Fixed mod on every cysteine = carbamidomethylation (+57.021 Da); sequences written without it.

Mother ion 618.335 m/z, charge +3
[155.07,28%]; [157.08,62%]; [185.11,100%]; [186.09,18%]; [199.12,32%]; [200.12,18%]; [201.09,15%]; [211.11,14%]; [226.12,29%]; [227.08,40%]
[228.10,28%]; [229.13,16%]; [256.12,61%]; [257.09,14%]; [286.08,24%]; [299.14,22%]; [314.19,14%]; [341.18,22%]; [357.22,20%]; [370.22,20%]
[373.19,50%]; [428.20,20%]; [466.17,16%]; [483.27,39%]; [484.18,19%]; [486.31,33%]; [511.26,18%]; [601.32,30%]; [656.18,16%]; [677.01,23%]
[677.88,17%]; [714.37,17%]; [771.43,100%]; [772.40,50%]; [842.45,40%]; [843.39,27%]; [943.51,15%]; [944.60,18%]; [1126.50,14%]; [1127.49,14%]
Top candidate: LAALNPESNTAGLDIFAK[Label:13C(6)15N(2)] - 99%
Formula: C76[13C]6H133N19[15N]2O27
Cleavages seen: 12 of 17
Protein's organism: Homo sapiens
Precursor neutral mass: 1851.983 Da
Stretches of unproven order: L1-A2, L4-N5, P6-N9
Annotated peaks:
* 185.11 = b(2)
* 771.43 = y(7)
* 157.08 = a(2)
* 256.12 = b(3)
* 772.40 = y(7) 13C
* 373.19 = y(3)
* 842.45 = y(8)
* 483.27 = b(5)
* 486.31 = y(4)
* 601.32 = y(5)
* 226.12 = y(2)
* 155.07 = y(1)
* 843.39 = y(8) 13C
* 677.01 = y(13)-H2O^2
* 341.18 = a(4)
* 714.37 = y(6)
* 466.17 = b(5)-NH3
* 943.51 = y(9)

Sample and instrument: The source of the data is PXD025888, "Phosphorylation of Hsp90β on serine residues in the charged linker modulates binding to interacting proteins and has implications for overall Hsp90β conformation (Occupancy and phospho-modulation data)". organism=Homo sapiens. MS/MS acquired on Orbitrap Fusion. Fragments were measured at unit resolution, so match them within 0.5 m/z.